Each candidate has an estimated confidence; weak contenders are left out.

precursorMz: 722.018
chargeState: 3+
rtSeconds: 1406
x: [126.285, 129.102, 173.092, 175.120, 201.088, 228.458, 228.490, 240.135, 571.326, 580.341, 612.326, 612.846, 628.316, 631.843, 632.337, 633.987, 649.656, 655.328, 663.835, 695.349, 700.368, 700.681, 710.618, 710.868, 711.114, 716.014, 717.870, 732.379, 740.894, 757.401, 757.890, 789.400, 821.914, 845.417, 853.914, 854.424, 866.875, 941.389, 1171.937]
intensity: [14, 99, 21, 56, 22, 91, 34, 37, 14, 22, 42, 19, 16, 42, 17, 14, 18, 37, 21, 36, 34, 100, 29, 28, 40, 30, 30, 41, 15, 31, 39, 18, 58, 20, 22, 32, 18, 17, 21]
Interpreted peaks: a(2) (173.092), y(1) (175.120), b(2) (201.088), y(10)-CH4SO(2+) (580.341), y(10)(2+) (612.326), y(11)-CH4SO(2+) (631.843), y(11)-NH3(2+) (655.328), y(11)(2+) (663.835), precursor-H2O(3+) (716.014), y(12)(2+) (732.379), y(13)-CH4SO(2+) (757.401), y(13)(2+) (789.400), y(14)-CH4SO(2+) (821.914), y(14)-NH3(2+) (845.417), y(14)(2+) (853.914), b(8) (941.389)
Proposed sequence: AEEKENHCPTM(ox)LRPLSHR - probable
Mods: oxidation on M11 | Formula: C89H146N30O29S2 | Bonds covered: 7 of 17 | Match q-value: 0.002 | Measured neutral mass: 2163.032 Da

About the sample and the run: Sample origin: Homo sapiens. The sample: strain: HEK-293T; material: nuclear extract; extract: mNeonGreen-Trap immunoprecipitation. Peptides were generated by digestion with trypsin. The spectra come from Orbitrap Exploris 480, and fragmentation was by HCD.